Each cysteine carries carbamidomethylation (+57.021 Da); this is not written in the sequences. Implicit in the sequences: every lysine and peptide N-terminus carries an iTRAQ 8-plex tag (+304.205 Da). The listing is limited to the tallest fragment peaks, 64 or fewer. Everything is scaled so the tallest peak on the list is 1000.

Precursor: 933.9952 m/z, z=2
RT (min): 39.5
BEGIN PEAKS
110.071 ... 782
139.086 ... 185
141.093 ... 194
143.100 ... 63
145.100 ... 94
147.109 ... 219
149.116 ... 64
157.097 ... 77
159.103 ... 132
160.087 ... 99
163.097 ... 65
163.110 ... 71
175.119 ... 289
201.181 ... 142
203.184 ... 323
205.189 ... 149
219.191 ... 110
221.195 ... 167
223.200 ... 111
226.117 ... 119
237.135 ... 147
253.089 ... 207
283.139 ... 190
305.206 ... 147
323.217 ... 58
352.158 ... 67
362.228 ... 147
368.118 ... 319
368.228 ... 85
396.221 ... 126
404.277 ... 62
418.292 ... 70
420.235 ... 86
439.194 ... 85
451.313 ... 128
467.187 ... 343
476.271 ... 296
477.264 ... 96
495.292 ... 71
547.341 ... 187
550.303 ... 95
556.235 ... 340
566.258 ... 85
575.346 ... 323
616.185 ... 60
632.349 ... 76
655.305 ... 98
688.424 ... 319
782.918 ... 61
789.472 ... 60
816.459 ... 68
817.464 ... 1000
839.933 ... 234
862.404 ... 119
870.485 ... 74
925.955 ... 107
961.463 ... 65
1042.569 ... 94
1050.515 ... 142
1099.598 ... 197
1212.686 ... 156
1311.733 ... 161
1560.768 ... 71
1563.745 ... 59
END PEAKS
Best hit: GNVLEPQGIVHDDVA
Est. probability: 0.99
Lower-ranked matches: nothing close
Modifications: only the fixed ones; Elemental formula: C74[13C]7H131N22[15N]O27; Calculated monoisotopic mass: 1865.9790 Da; Bond coverage: 10 of 14; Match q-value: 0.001; From protein: Uncharacterized protein (C7M84_007383, A0A3R7QPS5); Location: 321-335; Taxon: Penaeus vannamei; Measured neutral mass: 1865.976 Da; Cleavage: one end was not made by the enzyme
Peak annotations:
| m/z | ion |
|---|---|
| 110.071 | immonium H |
| 226.117 | internal PQ |
| 237.135 | internal VH |
| 253.089 | internal HD |
| 283.139 | internal PQG |
| 352.158 | internal VHD |
| 362.228 | b1 |
| 368.118 | internal HDD |
| 396.221 | internal PQGI |
| 467.187 | internal VHDD |
| 476.271 | b2 |
| 495.292 | internal PQGIV |
| 547.341 | a3 |
| 556.235 | y5 |
| 575.346 | b3 |
| 632.349 | internal PQGIVH |
| 655.305 | y6 |
| 688.424 | b4 |
| 789.472 | a5 |
| 817.464 | b5 |
| 839.933 | b13++ |
| 1042.569 | b7 |
| 1050.515 | y10 |
| 1099.598 | b8 |
| 1212.686 | b9 |
| 1311.733 | b10 |

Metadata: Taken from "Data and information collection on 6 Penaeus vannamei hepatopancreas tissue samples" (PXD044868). The biological material was derived from Penaeus vannamei. Conditions of this sample: material: hepatopancreas; treatment: white spot syndrome virus infection; time: 12 h post infection. Cleavage enzyme: trypsin. The experiment used Q Exactive HF as its mass spectrometer.